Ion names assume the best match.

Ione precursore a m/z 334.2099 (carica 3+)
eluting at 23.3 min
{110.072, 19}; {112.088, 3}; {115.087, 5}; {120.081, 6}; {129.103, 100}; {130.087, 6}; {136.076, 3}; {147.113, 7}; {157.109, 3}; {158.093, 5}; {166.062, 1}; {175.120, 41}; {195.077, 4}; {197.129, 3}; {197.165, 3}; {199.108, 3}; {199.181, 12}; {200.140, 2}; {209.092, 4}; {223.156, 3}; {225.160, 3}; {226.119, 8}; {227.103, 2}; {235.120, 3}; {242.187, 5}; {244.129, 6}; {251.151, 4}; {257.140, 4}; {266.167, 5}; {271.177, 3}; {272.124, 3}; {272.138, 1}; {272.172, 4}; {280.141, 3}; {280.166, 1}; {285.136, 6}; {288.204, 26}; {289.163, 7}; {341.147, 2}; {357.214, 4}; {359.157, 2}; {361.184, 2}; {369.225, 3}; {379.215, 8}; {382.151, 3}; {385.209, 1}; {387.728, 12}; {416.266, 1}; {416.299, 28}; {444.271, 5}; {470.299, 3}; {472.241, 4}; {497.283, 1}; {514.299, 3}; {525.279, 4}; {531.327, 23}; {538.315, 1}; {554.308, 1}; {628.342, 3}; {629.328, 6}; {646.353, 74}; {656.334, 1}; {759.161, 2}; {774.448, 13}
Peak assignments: [(646.353, "y(5)"), (175.120, "y(1)"), (416.299, "y(3)"), (288.204, "y(2)"), (531.327, "y(4)"), (774.448, "y(6)"), (387.728, "y(6)++"), (199.181, "a(2)"), (379.215, "y(6)-NH3++"), (629.328, "y(5)-NH3"), (244.129, "int KD"), (444.271, "y(7)++"), (266.167, "y(4)++"), (242.187, "int LK"), (158.093, "y(1)-NH3"), (357.214, "b(6)++"), (472.241, "int LKDD"), (470.299, "b(4)"), (628.342, "y(5)-H2O"), (271.177, "y(2)-NH3"), (112.088, "imm(R-NH3)"), (157.109, "y(1)-H2O"), (514.299, "y(4)-NH3"), (359.157, "int KDD"), (200.140, "y(3)-NH3++")]
Sequence: ILKDDKLR (0.50); else IIKDDKLR (0.50)
Measured neutral mass: 999.608 Da

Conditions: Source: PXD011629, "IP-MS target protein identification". Conditions of this sample: material: SDS-PAGE gel band of immunoprecipitate; treatment: immunoprecipitation with monoclonal antibody; extract: antibody pull-down, in-gel digest. Cleavage enzyme: trypsin. Fragmentation used: HCD.